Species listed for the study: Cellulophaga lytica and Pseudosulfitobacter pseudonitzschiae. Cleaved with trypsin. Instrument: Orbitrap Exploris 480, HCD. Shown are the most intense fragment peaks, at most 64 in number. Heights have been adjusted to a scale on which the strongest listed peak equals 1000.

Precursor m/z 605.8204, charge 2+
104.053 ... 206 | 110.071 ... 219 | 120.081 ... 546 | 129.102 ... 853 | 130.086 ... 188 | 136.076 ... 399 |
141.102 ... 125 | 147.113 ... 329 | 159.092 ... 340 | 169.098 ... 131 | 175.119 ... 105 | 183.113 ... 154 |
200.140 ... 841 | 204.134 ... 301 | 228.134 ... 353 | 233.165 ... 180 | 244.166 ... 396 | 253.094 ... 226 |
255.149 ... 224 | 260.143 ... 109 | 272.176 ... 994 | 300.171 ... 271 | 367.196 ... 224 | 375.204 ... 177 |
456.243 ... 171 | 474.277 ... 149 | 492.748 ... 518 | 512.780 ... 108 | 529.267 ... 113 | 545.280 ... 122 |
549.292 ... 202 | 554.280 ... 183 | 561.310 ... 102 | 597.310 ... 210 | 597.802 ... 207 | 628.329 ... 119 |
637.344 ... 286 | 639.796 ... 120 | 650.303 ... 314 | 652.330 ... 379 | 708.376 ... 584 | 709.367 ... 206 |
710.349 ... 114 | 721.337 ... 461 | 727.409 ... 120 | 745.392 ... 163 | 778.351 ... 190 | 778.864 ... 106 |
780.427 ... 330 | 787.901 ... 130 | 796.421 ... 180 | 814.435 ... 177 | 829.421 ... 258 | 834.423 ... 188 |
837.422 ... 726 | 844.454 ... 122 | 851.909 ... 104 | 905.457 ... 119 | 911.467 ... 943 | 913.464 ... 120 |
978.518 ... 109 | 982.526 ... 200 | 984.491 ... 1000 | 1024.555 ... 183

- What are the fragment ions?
  147.113	y(1) +K
204.134	y(2) +G
367.196	y(3) +Y
652.330	y(6) +GEV
780.427	y(7) +K
911.467	y(8) +M
1024.555	y(9) +I
512.780	y(9)^2
300.171	b(2) +WI
129.102	y(1)-H2O
130.086	y(1)-NH3
272.176	a(2)
597.310	precursor-NH3^2
104.053	M immonium
136.076	Y immonium
159.092	W immonium

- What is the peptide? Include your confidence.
  WIMKGEVYGK
Confidence in the match: 0.99

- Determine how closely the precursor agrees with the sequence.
  The m/z should be 605.8181 in theory, so the error is +3.8 ppm.